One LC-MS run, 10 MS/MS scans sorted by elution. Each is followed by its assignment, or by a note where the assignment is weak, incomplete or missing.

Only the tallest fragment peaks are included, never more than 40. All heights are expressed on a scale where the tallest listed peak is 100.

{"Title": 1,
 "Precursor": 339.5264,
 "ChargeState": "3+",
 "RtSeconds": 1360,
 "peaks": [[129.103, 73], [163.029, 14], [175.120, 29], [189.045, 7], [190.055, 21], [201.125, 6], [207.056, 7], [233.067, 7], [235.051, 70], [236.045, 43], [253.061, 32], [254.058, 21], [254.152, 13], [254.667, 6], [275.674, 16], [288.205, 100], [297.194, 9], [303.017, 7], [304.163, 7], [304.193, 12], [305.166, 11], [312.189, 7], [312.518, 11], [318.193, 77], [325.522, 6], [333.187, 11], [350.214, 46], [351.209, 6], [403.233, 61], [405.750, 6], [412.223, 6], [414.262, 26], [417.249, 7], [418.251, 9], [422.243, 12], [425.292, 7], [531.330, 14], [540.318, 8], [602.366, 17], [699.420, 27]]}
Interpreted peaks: 175.120 = y1 | 288.205 = y2 | 403.233 = y3 | 531.330 = y4 | 602.366 = y5 | 699.420 = y6 | 350.214 = y6++ | 414.262 = y7++ | 190.055 = b1 | 405.750 = y7-NH3++ | 254.152 = b2-CH4SO | 422.243 = b4-CH4SO | 318.193 = precursor-CH4SO+++ | 297.194 = int KPA | 412.223 = int PAKD | 425.292 = int KPAK
Proposed peptide: [+42.0106]-M[+15.9949]KPAKDLR
Match confidence: near certain, 99%
Molecular formula: C43H77N13O13S; Measured neutral mass: 1015.557 Da

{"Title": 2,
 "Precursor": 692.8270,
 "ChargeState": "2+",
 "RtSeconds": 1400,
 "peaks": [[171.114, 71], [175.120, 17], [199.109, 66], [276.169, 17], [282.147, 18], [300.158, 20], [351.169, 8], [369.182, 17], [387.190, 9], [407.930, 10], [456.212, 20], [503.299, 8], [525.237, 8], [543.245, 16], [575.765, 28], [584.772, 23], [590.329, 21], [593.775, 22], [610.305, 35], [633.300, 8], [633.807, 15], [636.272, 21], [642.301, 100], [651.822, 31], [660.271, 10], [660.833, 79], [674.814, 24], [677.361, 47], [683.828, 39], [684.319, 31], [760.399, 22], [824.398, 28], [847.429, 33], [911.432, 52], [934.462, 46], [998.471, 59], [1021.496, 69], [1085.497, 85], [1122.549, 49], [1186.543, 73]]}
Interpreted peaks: 175.120 = y1 | 276.169 = y2 | 503.299 = y4 | 590.329 = y5 | 677.361 = y6 | 824.398 = y7 | 911.432 = y8 | 998.471 = y9 | 1085.497 = y10 | 543.245 = y10++ | 1186.543 = y11 | 593.775 = y11++ | 642.301 = y12++ | 199.109 = b2 | 300.158 = b3 | 387.190 = b4 | 760.399 = y7-CH4SO | 847.429 = y8-CH4SO | 934.462 = y9-CH4SO | 1021.496 = y10-CH4SO | 1122.549 = y11-CH4SO | 584.772 = y11-H2O++ | 610.305 = y12-CH4SO++ | 633.300 = y12-H2O++ | 282.147 = b3-H2O | 369.182 = b4-H2O | 171.114 = a2 | 683.828 = precursor-H2O++ | 684.319 = precursor-NH3++
Proposed peptide: TPTSSSM[+15.9949]SSNLTR
Match confidence: near certain, 99%
Molecular formula: C53H93N17O24S; Measured neutral mass: 1383.639 Da

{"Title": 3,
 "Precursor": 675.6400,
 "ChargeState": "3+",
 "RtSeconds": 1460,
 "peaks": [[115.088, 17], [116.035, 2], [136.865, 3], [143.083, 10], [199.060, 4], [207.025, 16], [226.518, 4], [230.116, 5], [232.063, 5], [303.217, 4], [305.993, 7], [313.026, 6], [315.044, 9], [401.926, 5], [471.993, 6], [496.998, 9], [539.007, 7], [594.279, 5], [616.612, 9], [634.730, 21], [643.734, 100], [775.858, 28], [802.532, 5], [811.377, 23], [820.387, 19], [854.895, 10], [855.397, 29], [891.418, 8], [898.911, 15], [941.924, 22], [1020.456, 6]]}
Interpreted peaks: 303.217 = y2 | 820.387 = y7 | 891.418 = y8 | 775.858 = y14++ | 811.377 = y15++ | 854.895 = y16++ | 941.924 = y18++ | 143.083 = b2 | 230.116 = b3 | 115.088 = a2
Proposed peptide: AASSSASNSELEAGSEEDRK
Match confidence: very likely, 90%
Molecular formula: C78H129N25O38; Measured neutral mass: 2023.898 Da

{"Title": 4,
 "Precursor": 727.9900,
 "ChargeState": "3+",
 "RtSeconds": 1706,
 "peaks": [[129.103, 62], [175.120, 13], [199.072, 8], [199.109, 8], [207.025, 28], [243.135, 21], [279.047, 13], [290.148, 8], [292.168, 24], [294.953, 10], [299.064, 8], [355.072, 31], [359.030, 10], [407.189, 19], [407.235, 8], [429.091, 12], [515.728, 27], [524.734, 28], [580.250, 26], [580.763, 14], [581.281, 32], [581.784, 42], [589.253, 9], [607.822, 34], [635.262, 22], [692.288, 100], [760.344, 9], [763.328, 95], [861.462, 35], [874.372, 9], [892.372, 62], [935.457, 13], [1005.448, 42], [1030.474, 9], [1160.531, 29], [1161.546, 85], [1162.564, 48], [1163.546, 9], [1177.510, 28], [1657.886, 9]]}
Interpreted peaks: 175.120 = y1 | 290.148 = y2 | 635.262 = y5 | 692.288 = y6 | 763.328 = y7 | 892.372 = y8 | 1005.448 = y9 | 199.109 = b2 | 760.344 = b9 | 1177.510 = b13 | 874.372 = y8-H2O
Proposed peptide: TPSAASSSASNSELEAGSEEDR
Match confidence: very likely, 90%
Molecular formula: C84H136N26O42; Measured neutral mass: 2180.948 Da

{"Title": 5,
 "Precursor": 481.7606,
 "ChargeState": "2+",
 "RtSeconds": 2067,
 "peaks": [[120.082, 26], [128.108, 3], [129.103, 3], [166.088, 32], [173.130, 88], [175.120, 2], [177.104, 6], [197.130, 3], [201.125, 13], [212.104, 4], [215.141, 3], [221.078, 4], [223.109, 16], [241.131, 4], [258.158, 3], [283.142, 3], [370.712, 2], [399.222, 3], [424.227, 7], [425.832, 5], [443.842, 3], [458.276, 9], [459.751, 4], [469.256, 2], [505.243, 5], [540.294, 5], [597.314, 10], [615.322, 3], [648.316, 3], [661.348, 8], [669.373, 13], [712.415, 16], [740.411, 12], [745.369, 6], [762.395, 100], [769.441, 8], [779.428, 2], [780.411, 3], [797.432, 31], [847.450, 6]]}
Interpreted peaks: 166.088 = y1 | 223.109 = y2 | 505.243 = y5 | 661.348 = y6 | 762.395 = y7 | 201.125 = b2 | 458.276 = b4 | 669.373 = b6 | 740.411 = b7 | 370.712 = b7++ | 797.432 = b8 | 399.222 = b8++ | 745.369 = y7-NH3 | 779.428 = b8-H2O | 780.411 = b8-NH3 | 173.130 = a2 | 712.415 = a7 | 769.441 = a8 | 197.130 = int IT-H2O | 212.104 = int PN | 215.141 = int IT | 258.158 = int TR | 283.142 = int PNA | 469.256 = int TRPN | 120.082 = imm. F
Proposed peptide: SITRPNAGF
Match confidence: near certain, 99%
Molecular formula: C42H67N13O13; Measured neutral mass: 961.507 Da

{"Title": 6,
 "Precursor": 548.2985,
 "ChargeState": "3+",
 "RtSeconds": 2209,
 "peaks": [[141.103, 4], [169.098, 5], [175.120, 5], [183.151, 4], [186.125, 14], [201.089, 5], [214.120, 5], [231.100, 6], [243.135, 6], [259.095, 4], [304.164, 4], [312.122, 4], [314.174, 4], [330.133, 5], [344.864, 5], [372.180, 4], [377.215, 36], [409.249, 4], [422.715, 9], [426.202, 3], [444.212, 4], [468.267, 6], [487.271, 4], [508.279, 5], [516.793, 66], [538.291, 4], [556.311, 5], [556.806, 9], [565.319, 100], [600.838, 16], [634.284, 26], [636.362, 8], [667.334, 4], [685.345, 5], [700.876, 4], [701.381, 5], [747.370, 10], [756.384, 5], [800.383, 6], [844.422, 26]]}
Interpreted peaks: 175.120 = y1 | 468.267 = y8++ | 516.793 = y9++ | 565.319 = y10++ | 600.838 = y11++ | 700.876 = y13++ | 243.135 = b2 | 372.180 = b3 | 508.279 = y9-NH3++ | 556.311 = y10-H2O++ | 556.806 = y10-NH3++ | 141.103 = int AP-CO | 169.098 = int AP | 201.089 = int EA | 231.100 = int EE-CO | 259.095 = int EE | 312.122 = int EEA-H2O | 330.133 = int EEA | 701.381 = y13++ M+1
Proposed peptide: LEEAAPPAEVHRPAR
Match confidence: near certain, 99%
Molecular formula: C71H115N23O22; Measured neutral mass: 1641.874 Da

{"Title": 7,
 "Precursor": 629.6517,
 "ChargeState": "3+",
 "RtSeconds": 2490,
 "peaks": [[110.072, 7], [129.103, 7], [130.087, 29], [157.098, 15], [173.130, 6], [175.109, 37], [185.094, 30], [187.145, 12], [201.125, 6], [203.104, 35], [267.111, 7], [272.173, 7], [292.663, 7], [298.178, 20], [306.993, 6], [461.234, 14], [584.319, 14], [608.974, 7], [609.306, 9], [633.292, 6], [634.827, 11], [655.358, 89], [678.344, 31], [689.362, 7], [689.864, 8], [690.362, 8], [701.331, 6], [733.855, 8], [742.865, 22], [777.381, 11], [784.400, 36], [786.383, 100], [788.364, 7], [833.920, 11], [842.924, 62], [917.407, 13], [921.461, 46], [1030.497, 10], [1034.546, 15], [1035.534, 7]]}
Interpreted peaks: 272.173 = y2 | 655.358 = y6 | 784.400 = y7 | 921.461 = y8 | 461.234 = y8++ | 1034.546 = y9 | 634.827 = y11++ | 678.344 = y12++ | 742.865 = y13++ | 786.383 = y14++ | 842.924 = y15++ | 203.104 = b2 | 733.855 = y13-H2O++ | 777.381 = y14-H2O++ | 833.920 = y15-H2O++ | 185.094 = b2-H2O | 298.178 = b3-H2O | 175.109 = a2 | 173.130 = int LS-CO | 201.125 = int LS | 267.111 = int HE | 110.072 = imm. H
Proposed peptide: TTLSESSFLHEPQGTPR
Match confidence: near certain, 99%
Molecular formula: C81H127N23O29; Measured neutral mass: 1885.933 Da

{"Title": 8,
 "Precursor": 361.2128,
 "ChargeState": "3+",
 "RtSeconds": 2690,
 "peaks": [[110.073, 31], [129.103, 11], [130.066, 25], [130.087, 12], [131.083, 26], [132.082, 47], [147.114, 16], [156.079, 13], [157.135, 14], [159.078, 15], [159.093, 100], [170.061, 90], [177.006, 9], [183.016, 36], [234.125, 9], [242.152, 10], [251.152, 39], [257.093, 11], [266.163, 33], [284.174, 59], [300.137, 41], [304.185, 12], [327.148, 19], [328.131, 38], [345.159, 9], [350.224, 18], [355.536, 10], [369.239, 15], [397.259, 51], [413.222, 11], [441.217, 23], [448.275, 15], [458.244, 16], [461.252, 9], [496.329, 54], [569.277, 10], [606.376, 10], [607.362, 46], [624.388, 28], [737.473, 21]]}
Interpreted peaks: 147.114 = y1 | 284.174 = y2 | 397.259 = y3 | 496.329 = y4 | 624.388 = y5 | 737.473 = y6 | 369.239 = y6++ | 448.275 = y8++ | 345.159 = b3 | 458.244 = b4 | 129.103 = y1-H2O | 130.087 = y1-NH3 | 266.163 = y2-H2O | 607.362 = y5-NH3 | 304.185 = y5-NH3++ | 327.148 = b3-H2O | 569.277 = b5-NH3 | 355.536 = precursor-NH3+++ | 131.083 = int SA-CO | 159.078 = int SA | 242.152 = int LQ | 251.152 = int LH | 350.224 = int VLH | 110.073 = imm. H | 159.093 = imm. W
Proposed peptide: WSALQVLHK
Match confidence: near certain, 99%
Molecular formula: C51H80N14O12; Measured neutral mass: 1080.617 Da

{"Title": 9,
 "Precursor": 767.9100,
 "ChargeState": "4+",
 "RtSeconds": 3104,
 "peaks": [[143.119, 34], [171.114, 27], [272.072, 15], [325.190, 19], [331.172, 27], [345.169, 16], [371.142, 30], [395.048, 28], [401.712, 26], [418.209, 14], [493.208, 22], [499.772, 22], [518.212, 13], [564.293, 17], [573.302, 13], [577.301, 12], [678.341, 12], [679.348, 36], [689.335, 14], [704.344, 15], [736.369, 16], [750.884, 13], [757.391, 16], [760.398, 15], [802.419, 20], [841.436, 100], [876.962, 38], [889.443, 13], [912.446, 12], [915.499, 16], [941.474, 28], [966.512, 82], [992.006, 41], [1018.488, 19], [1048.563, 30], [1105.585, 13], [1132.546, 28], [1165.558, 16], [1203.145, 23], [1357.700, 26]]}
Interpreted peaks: 1048.563 = y18++ | 966.512 = y25+++ | 171.114 = b2 | 841.436 = b8-H2O | 143.119 = a2 | 325.190 = int PLN
Proposed peptide: VAPDEHPILLTEAPLNPKINREKMTQI picked at isotope +1
Match confidence: toss-up, 40%
Competing matches: VAPDEHPILLTEAPLNPKINREKMTQ[+0.9840]I [long shot, 5%]; VAPDEHPILLTEAPLNPKIN[+0.9840]REKMTQI [long shot, 5%]; VAPDEHPILLTEAPLN[+0.9840]PKINREKMTQI [long shot, 5%]; something unlisted [toss-up, 45%]
Measured neutral mass: 3067.611 Da (M+1 peak)

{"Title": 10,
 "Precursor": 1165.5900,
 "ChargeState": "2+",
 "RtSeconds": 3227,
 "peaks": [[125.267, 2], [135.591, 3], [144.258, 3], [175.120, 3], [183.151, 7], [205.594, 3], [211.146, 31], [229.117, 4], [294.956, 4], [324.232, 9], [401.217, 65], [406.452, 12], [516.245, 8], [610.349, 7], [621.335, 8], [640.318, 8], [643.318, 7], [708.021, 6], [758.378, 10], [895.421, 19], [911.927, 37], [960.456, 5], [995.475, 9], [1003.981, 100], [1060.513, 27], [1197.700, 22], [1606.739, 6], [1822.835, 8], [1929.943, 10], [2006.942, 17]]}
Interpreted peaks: 175.120 = y1 | 401.217 = y3 | 516.245 = y4 | 758.378 = y6 | 895.421 = y7 | 1822.835 = y16 | 911.927 = y16++ | 2006.942 = y18 | 1003.981 = y18++ | 1060.513 = y19++ | 211.146 = b2 | 324.232 = b3 | 1929.943 = b18 | 995.475 = y18-NH3++ | 960.456 = b9-H2O | 183.151 = a2
Proposed peptide: PLLPSPEDETGSLVHLEDPER
Match confidence: very likely, 90%
Molecular formula: C101H160N26O37; Measured neutral mass: 2329.165 Da

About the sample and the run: The sample was taken from Homo sapiens. Tandem mass spectra were obtained by HCD.